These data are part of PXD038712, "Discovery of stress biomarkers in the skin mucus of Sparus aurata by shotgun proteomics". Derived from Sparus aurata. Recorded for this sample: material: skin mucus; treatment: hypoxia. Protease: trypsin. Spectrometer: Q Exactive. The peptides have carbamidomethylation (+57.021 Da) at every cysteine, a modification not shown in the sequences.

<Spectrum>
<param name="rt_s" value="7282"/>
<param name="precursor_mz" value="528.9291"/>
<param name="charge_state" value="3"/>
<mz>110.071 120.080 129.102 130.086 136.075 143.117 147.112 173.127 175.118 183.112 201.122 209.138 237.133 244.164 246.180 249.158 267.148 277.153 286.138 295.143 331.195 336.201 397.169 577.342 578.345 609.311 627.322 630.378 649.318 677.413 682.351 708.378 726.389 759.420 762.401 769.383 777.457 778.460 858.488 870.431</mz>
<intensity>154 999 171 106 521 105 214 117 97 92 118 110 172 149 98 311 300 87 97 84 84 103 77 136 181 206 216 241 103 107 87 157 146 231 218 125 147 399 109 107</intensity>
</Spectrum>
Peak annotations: 147.112: y1, 244.164: y2, 331.195: y3, 682.351: y6, 769.383: y7, 870.431: y8, 129.102: y1-H2O, 130.086: y1-NH3, 120.080: F immonium
Best match: QVMDQITSGFFSPK (confidence 0.90)
Modifications: none | Formula: C71H109N17O22S | Monoisotopic mass: 1583.7654 Da | Mass error: +0.1 ppm | Share of listed intensity explained: 28% | Bond coverage: 6 of 13 | Precursor neutral mass: 1583.765 Da | Residues whose order the peaks leave open: Q1-I6, G9-F11